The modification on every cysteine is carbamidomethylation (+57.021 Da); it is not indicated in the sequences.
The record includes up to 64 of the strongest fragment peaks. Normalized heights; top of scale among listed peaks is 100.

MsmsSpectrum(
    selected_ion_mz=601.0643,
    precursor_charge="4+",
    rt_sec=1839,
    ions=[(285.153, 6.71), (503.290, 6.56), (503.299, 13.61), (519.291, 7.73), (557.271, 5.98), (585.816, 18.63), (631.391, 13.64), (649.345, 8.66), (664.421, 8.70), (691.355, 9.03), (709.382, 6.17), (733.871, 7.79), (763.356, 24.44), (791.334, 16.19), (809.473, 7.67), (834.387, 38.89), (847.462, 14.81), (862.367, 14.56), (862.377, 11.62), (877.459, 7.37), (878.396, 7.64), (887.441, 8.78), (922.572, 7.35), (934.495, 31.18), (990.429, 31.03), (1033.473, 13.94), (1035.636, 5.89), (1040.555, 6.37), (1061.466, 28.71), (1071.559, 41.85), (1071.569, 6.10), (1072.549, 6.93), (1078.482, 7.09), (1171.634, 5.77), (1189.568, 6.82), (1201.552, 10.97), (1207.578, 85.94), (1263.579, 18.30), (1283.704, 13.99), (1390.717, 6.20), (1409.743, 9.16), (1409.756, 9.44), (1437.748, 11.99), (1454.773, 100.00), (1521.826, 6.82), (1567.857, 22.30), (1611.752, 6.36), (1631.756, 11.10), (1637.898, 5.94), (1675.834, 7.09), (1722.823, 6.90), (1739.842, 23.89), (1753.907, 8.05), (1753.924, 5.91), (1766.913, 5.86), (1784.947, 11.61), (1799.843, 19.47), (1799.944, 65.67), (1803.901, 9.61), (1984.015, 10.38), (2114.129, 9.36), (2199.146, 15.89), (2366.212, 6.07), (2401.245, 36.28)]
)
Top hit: TTSKTQ(deam)DALGNIVHSTDKGGTIR (0.90)
Error: +1.5 ppm | Intensity explained: 40% | Cleavages seen: 13 of 22 | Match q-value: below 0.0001 | Protein match: Teneurin-like YD-shell domain-containing protein (D1632_10710, A0A3M7LBY0) | Taxon: Chryseobacterium nematophagum | Observed mass: 2400.228 Da | Order not fixed by the main ion series: S3-K4, T5-Q6, G10-N11, T16-D17, G19-R23
Labelled peaks: 503.290 = y5, 631.391 = y6, 847.462 = y8, 934.495 = y9, 1071.559 = y10, 585.816 = y11++, 1283.704 = y12, 1454.773 = y14, 1567.857 = y15, 1753.924 = y17, 877.459 = y17++, 1984.015 = y19, 2199.146 = y21, 763.356 = b7, 834.387 = b8, 1437.748 = y14-NH3, 2401.245 = parent

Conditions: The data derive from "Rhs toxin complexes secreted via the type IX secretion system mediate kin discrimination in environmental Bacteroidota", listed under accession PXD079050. Sample source (organism): Chryseobacterium nematophagum. Overnight culture supernatants were filtered and proteins precipitated with TCA, then digested with trypsin by FASP. Peptides were run by nanoLC on a C18 Aurora column coupled to a timsTOF HT in DDA-PASEF mode. Recorded for this sample: material: culture supernatant (secreted proteins); genotype: wild type; time: overnight culture; extract: TCA precipitation. Proteolysis: trypsin. Mass spectrometer: timsTOF HT.